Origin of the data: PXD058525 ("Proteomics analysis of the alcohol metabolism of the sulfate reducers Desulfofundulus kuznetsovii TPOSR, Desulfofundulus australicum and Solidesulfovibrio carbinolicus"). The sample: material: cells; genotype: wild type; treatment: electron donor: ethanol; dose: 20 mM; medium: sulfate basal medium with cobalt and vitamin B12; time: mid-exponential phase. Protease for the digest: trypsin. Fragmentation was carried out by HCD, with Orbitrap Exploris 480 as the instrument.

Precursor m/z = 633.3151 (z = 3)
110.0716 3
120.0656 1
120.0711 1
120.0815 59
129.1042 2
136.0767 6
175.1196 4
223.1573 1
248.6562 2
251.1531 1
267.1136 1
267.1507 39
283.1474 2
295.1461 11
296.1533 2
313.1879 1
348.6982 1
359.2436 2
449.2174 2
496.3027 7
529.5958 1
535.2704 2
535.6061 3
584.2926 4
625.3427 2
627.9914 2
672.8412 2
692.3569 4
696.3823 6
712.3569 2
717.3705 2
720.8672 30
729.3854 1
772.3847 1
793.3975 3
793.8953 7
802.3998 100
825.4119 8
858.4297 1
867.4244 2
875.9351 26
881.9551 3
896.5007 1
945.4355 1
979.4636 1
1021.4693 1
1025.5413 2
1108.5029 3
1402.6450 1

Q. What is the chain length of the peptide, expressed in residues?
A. 16 residues in total.

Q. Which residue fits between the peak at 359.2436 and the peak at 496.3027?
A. Measured gap 137.0591 versus residue mass 137.0589: a match to histidine (H).

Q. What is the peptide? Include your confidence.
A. FFYGDSRETVAEHALR
Est. probability: 0.99

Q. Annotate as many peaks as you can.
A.
110.07 → imm. H
120.08 → imm. F
136.08 → imm. Y
175.12 → y1
248.66 → y4^2
267.15 → a2
295.15 → b2
348.70 → y6^2
359.24 → y3
496.30 → y4
535.27 → y14^3
535.61 → y14^3 13C
584.29 → y15^3
625.34 → y5
692.36 → y12^2
696.38 → y6
712.36 → y13-NH3^2
720.87 → y13^2
793.40 → y14-H2O^2
802.40 → y14^2
867.42 → y15-NH3^2
875.94 → y15^2
896.50 → y8
1025.54 → y9
1402.65 → b12